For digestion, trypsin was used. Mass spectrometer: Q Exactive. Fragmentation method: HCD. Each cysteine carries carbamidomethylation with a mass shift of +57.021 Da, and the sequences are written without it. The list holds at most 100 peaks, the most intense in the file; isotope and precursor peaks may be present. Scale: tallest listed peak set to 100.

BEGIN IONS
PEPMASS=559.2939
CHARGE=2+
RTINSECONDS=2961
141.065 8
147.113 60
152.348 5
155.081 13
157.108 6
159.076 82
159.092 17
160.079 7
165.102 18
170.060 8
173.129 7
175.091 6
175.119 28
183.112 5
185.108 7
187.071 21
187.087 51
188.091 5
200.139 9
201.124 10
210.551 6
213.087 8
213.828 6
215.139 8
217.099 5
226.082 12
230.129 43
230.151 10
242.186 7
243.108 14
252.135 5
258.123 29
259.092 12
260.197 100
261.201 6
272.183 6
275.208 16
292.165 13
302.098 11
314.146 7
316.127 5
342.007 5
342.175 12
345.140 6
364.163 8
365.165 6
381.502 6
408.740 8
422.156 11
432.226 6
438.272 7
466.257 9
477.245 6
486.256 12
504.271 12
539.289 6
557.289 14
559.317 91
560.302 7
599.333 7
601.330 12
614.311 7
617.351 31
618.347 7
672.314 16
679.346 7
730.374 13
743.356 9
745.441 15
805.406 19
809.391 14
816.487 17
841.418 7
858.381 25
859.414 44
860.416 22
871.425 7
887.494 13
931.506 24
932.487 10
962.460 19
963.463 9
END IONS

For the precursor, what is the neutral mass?
Neutral mass: 1116.573 Da; formula: (m/z − 1.00728) × 2.

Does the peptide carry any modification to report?
Yes, the peptide is modified: deamidation on N3.

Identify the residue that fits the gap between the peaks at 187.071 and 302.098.
Here the gap is 115.027, a match for asparagine (N) with deamidation with its residue mass of 115.027.

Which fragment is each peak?
147.113 -> y1, 159.076 -> a2, 160.079 -> a2+i, 187.071 -> b2, 242.186 -> y2-H2O, 260.197 -> y2, 261.201 -> y2+i, 302.098 -> b3, 408.740 -> y7^2, 466.257 -> y8^2, 486.256 -> y4-H2O, 504.271 -> y4, 599.333 -> y5-H2O, 614.311 -> b6, 617.351 -> y5, 743.356 -> b7, 745.441 -> y6, 816.487 -> y7, 858.381 -> b8, 931.506 -> y8

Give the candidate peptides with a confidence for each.
DAN(+0.98)AKLEDLK (very strong)

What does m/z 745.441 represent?
The peak at m/z 745.441 is y6: the last 6 residues (KLEDLK), charge 1+.

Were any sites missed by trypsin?
Cleavage was missed after K5, for a total of 1.

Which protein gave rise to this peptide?
Keratin, type II cytoskeletal 8 (Krt8, Q10758), residues 348 to 357 (shared; other genes: 2).

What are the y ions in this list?
y1, y2, y4, y5, y6, y7 and y8.